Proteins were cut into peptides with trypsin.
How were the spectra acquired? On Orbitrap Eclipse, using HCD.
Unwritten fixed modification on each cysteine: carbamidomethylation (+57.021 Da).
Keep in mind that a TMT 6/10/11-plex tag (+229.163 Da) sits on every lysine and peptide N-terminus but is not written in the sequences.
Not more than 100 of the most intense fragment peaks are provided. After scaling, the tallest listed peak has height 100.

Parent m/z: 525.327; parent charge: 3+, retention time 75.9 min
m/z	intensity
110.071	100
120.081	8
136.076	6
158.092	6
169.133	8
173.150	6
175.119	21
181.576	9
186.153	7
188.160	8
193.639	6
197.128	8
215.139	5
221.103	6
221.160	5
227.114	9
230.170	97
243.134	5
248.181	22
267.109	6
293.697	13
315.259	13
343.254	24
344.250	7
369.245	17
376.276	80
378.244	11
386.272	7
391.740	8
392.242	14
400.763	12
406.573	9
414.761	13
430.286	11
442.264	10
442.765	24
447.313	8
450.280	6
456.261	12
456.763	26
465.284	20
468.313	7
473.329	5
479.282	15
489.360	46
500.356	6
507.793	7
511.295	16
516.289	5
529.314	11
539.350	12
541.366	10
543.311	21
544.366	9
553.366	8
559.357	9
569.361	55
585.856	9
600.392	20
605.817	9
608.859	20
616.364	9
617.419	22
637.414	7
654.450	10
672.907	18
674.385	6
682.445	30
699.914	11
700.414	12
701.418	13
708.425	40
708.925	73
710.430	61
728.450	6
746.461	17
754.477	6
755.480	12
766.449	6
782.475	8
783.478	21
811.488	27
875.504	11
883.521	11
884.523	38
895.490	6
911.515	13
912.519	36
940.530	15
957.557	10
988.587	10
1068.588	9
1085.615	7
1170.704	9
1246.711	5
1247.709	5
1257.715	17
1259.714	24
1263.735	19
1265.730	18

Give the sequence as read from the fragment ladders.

The precursor sits at m/z 525.327 with charge 3+, so the neutral mass is 1572.959 Da.

y ladder as read from the C-terminus, with water plus a proton (19.018) as the base:
y1 376.276: +357.258 = K(+229.16)
y2 489.360: +113.084 = L/I
y3 617.419: +128.059 = Q
y4 746.461: +129.042 = E
y5 875.504: +129.043 = E
y6 988.587: +113.083 = L/I
Subtracting the last y ion from MH+: 585.38 = a stretch of undetermined residues

Here is the b series, read from the N-terminus and starting from a proton (1.007):
b1 343.254: +342.247 = L/I with the terminal +229.16
b2 430.286: +87.032 = S
b ion 957.557: +527.271 = a stretch of undetermined residues
b ion 1085.615: +128.058 = Q
From the last b ion to the whole peptide (MH+ - H2O): 470.34 = a gap that could be K(+229.16) + L/I

b 430.286 plus y 988.587 differs from the neutral mass plus two protons by 156.10 = R

Sequence matched: LSRLEEQLK (theoretical mass 1572.960 Da). Note that the steps do not separate L from I.

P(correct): 99%
Fragment ions:
y1 +K 376.276
y2 +L 489.360
y3 +Q 617.419
y4 +E 746.461
y5 +E 875.504
y6 +L 988.587
y8++ +SR 616.364
b1 +L 343.254
b2 +S 430.286
b3++ +R 293.697
b5++ +LE 414.761
b6 +E 957.557
b6++ 479.282
b7 +Q 1085.615
b7++ 543.311
y3-NH3 600.392
y4-H2O 728.450
b3-NH3 569.361
b4-NH3 682.445
b5-NH3 811.488
b6-NH3 940.530
b7-NH3 1068.588
a1 315.259
whole tag 230.170